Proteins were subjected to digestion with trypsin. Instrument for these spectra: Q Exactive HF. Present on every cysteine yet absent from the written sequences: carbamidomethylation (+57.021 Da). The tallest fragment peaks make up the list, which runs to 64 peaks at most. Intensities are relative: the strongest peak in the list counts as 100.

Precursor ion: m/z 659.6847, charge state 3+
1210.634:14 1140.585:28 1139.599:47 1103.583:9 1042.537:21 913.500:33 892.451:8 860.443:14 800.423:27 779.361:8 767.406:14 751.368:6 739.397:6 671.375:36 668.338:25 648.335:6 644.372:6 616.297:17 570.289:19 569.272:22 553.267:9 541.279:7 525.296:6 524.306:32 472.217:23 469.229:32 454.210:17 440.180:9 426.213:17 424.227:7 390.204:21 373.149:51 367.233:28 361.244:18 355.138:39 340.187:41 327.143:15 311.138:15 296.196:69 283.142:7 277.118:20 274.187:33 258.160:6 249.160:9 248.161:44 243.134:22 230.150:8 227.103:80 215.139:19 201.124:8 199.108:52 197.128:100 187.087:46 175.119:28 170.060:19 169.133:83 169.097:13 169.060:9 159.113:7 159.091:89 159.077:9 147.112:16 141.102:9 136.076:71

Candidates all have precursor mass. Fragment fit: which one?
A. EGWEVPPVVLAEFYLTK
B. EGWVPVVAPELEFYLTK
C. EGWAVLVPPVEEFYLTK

Answer: B (EGWVPVVAPELEFYLTK). Series b and y, matched ions: 7 for A, 15 for B and 7 for C.

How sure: 99%
Interpreted peaks: 147.112 = y1 +K | 248.161 = y2 +T | 361.244 = y3 +L | 524.306 = y4 +Y | 671.375 = y5 +F | 800.423 = y6 +E | 913.500 = y7 +L | 1042.537 = y8 +E | 1139.599 = y9 +P | 1210.634 = y10 +A | 373.149 = b3 +EGW | 472.217 = b4 +V | 569.272 = b5 +P | 668.338 = b6 +V | 767.406 = b7 +V | 230.150 = y2-H2O | 169.060 = b2-H2O | 355.138 = b3-H2O | 454.210 = b4-H2O | 159.077 = a2 | 541.279 = a5 | 141.102 = int. AP-CO | 169.097 = int. AP | 169.133 = int. VP-CO | 197.128 = int. VP | 199.108 = int. PE-CO | 215.139 = int. LT | 227.103 = int. PE | 243.134 = int. EL | 277.118 = int. EF | 283.142 = int. FY-CO | 296.196 = int. VPV | 311.138 = int. FY | 340.187 = int. PEL | 367.233 = int. PVVA | 390.204 = int. LEF | 440.180 = int. EFY | 469.229 = int. PELE | 553.267 = int. LEFY | 616.297 = int. PELEF | 779.361 = int. PELEFY | 136.076 = Imm-Y | 159.091 = Imm-W